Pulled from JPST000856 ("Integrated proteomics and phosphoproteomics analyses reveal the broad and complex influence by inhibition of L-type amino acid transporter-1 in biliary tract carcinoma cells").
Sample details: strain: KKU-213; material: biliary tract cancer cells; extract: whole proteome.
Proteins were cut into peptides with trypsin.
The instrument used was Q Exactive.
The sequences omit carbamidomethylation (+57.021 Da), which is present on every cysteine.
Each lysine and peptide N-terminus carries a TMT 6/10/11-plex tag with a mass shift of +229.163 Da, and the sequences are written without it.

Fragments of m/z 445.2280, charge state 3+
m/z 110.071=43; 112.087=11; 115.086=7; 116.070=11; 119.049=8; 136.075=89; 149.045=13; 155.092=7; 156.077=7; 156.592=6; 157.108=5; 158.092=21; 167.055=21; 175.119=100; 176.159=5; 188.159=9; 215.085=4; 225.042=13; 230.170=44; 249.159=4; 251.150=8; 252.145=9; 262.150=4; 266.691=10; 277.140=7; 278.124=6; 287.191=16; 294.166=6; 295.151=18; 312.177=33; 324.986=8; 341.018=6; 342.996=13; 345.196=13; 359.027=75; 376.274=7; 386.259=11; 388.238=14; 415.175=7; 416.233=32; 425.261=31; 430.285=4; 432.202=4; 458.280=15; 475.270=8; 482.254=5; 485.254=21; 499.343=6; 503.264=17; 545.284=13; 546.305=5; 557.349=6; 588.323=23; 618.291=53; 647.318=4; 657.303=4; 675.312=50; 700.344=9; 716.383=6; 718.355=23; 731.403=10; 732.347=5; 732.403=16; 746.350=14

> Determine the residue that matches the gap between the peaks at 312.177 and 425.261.
Subtraction gives 113.084, which matches the residue mass of leucine or isoleucine (L/I) (113.084).

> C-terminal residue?
Arginine (R).

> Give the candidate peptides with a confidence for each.
1. GESDGAYIHR (prob. 99%)

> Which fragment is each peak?
y_1 +R = 175.119; y_2 +H = 312.177; y_2++ = 156.592; y_3 +I = 425.261; y_4 +Y = 588.323; y_6 +GA = 716.383; b_1 +G = 287.191; b_2 +E = 416.233; b_3 +S = 503.264; b_4 +D = 618.291; b_5 +G = 675.312; b_6 +A = 746.350; y_1-H2O = 157.108; y_1-NH3 = 158.092; y_2-H2O = 294.166; y_2-NH3 = 295.151; b_3-H2O = 485.254; b_5-H2O = 657.303; a_2 = 388.238; a_3 = 475.270; a_5 = 647.318; a_6 = 718.355; IH internal = 251.150; imm. H = 110.071; imm. R-NH3 = 112.087; imm. Y = 136.075; whole tag = 230.170

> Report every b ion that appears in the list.
b1, b2, b3, b4, b5 and b6.